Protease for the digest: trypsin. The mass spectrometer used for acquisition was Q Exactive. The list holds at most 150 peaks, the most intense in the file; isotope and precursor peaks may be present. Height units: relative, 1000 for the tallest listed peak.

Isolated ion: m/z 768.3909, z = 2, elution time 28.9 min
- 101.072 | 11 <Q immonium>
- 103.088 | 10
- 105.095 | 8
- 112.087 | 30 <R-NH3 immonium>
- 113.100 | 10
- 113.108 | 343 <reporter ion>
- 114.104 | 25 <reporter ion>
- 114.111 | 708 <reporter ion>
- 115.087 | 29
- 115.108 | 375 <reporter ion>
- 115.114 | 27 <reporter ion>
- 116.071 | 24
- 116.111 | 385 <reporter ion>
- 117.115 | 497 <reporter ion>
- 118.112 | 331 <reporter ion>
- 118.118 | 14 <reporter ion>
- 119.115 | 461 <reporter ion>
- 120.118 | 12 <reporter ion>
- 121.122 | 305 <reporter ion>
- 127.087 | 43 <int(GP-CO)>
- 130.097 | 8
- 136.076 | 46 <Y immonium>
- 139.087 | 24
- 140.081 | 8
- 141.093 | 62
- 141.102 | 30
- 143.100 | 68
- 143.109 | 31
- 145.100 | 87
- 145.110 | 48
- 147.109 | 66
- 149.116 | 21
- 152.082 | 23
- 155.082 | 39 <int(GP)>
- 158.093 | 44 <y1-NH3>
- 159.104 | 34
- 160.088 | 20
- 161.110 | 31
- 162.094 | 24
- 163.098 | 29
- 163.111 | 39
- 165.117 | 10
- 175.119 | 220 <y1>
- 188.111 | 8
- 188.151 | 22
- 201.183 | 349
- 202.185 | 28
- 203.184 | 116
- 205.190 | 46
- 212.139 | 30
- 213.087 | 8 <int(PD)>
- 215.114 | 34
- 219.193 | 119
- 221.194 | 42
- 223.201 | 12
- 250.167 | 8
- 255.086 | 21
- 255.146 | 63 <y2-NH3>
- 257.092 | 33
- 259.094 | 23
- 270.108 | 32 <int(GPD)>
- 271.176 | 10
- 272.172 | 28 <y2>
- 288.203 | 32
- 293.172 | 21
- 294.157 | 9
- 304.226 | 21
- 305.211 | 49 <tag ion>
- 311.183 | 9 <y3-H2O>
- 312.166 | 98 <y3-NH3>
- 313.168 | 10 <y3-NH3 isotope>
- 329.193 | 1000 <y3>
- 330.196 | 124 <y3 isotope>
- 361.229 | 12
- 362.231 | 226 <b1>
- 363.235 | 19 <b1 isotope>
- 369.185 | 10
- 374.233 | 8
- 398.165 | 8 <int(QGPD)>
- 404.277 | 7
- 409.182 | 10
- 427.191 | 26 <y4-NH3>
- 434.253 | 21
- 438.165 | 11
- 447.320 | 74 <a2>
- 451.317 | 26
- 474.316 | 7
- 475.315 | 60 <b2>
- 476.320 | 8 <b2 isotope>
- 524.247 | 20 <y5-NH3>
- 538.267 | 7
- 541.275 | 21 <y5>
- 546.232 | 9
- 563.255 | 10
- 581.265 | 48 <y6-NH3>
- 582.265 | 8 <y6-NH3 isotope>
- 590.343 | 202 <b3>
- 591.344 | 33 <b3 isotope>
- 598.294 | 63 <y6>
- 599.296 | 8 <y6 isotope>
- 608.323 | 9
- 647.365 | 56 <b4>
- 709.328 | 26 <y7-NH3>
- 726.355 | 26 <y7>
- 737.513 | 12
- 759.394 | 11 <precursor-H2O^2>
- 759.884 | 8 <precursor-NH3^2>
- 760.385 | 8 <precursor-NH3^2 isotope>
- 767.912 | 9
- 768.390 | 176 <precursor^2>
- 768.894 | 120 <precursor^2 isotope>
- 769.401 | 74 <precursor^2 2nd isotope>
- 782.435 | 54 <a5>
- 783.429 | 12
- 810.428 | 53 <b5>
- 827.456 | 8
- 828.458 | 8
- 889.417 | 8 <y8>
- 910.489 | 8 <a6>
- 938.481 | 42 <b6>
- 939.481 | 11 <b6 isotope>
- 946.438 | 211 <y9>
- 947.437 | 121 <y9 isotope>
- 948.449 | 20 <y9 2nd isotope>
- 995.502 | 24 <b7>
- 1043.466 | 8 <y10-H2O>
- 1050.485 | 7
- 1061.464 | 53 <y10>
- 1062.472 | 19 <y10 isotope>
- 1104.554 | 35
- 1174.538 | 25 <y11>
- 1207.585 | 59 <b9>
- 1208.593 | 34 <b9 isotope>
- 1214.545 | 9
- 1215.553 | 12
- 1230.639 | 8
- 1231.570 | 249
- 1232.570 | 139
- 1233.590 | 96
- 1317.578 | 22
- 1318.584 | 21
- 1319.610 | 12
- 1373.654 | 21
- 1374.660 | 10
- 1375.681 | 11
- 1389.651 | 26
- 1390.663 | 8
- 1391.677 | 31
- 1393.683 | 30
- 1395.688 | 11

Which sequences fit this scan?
{"[iTRAQ8plex]-GLDGYQGPDGPR": 0.99}

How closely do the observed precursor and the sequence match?
We calculate m/z 768.3914, so the error is -0.7 ppm.

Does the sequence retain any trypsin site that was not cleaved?
No.